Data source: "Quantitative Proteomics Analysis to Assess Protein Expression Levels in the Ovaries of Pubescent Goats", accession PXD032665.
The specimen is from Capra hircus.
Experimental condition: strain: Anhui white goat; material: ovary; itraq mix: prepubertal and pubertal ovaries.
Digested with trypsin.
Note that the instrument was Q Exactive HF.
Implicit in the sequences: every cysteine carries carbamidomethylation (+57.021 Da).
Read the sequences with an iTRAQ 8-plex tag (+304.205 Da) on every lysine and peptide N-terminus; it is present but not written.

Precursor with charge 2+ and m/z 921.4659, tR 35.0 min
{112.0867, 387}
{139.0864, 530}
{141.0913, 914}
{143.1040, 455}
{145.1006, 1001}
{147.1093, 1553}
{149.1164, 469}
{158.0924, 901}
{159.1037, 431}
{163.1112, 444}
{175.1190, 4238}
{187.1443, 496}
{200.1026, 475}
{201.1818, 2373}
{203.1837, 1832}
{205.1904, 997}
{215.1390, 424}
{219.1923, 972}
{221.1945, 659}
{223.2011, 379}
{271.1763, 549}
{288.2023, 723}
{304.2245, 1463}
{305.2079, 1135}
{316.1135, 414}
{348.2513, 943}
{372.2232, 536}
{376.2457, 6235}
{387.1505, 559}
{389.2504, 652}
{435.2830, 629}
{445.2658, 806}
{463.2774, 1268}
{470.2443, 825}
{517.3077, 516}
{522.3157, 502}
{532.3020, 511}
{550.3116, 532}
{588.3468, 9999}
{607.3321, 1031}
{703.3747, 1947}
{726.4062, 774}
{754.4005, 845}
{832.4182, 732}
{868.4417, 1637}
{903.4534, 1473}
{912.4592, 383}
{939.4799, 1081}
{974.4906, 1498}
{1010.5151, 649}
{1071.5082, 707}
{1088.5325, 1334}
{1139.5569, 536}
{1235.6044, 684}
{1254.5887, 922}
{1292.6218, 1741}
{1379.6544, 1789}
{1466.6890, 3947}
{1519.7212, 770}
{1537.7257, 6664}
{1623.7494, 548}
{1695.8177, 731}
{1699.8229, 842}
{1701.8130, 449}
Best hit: ASSGFNAAEDAQTLR
Reliability: 99%
Error: -2.7 ppm
Matched intensity: 76%
Cleavages seen: 14 of 14
Peak labels:
{112.0867, 387} = Imm-R-NH3
{139.0864, 530} = unknown
{141.0913, 914} = unknown
{143.1040, 455} = unknown
{145.1006, 1001} = unknown
{147.1093, 1553} = unknown
{149.1164, 469} = unknown
{158.0924, 901} = y1-NH3
{159.1037, 431} = unknown
{163.1112, 444} = unknown
{175.1190, 4238} = y1
{187.1443, 496} = internal TL-CO
{200.1026, 475} = internal AQ
{201.1818, 2373} = unknown
{203.1837, 1832} = unknown
{205.1904, 997} = unknown
{215.1390, 424} = internal TL
{219.1923, 972} = unknown
{221.1945, 659} = unknown
{223.2011, 379} = unknown
{271.1763, 549} = y2-NH3
{288.2023, 723} = y2
{304.2245, 1463} = unknown
{305.2079, 1135} = unknown
{316.1135, 414} = internal AED
{348.2513, 943} = a1
{372.2232, 536} = y3-NH3
{376.2457, 6235} = b1
{387.1505, 559} = internal AAED
{389.2504, 652} = y3
{435.2830, 629} = a2
{445.2658, 806} = b2-H2O
{463.2774, 1268} = b2
{470.2443, 825} = unknown
{517.3077, 516} = y4
{522.3157, 502} = a3
{532.3020, 511} = b3-H2O
{550.3116, 532} = b3
{588.3468, 9999} = y5
{607.3321, 1031} = b4
{703.3747, 1947} = y6
{726.4062, 774} = a5
{754.4005, 845} = b5
{832.4182, 732} = y7
{868.4417, 1637} = b6
{903.4534, 1473} = y8
{912.4592, 383} = precursor-H2O^2
{939.4799, 1081} = b7
{974.4906, 1498} = y9
{1010.5151, 649} = b8
{1071.5082, 707} = y10-NH3
{1088.5325, 1334} = y10
{1139.5569, 536} = b9
{1235.6044, 684} = y11
{1254.5887, 922} = b10
{1292.6218, 1741} = y12
{1379.6544, 1789} = y13
{1466.6890, 3947} = y14
{1519.7212, 770} = unknown
{1537.7257, 6664} = b13-NH3
{1623.7494, 548} = unknown
{1695.8177, 731} = unknown
{1699.8229, 842} = unknown
{1701.8130, 449} = unknown